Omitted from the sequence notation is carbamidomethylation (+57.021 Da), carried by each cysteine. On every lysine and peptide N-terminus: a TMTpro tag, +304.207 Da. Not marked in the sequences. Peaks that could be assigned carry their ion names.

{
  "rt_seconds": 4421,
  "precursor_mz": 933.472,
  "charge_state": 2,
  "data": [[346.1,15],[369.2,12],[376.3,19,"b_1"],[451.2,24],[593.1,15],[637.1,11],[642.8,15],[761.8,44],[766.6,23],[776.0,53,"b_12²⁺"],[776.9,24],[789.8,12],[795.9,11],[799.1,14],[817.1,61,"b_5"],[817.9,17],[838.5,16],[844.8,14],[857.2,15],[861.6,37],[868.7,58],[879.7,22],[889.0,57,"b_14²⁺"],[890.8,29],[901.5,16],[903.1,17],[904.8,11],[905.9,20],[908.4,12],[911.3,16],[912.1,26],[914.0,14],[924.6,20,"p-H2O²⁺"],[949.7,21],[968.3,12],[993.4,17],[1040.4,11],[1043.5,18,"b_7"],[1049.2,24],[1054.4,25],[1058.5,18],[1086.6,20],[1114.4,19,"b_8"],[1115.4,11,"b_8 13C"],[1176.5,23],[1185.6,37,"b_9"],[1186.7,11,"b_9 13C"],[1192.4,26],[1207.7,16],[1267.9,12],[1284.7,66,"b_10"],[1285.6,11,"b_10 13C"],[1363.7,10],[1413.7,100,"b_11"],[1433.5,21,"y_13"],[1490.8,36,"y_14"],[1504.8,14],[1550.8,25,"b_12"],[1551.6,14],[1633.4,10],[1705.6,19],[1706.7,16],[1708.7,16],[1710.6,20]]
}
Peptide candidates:
* AGPWTPEAAVEHPEA, probability 99%
Mods: only the fixed ones
Matched intensity: 38%
Bond coverage: 10 of 14
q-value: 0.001
Order taken from the database: P3-T5, P6-E7, P13-E14

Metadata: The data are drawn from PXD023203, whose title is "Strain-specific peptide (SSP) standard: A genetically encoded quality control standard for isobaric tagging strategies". The sample derives from Mus musculus. Sample details: material: liver; mixed channels: liver from 8 mouse strains (129S1/SvImJ, A/J, C57BL/6J, CAST/EiJ, NOD/ShiLtJ, NZO/HlLtJ, PWK/PhJ, WSB/EiJ). For digestion, trypsin was used. Instrument: Orbitrap Eclipse (fragmentation by CID). Fragment m/z values are accurate only to about 0.5.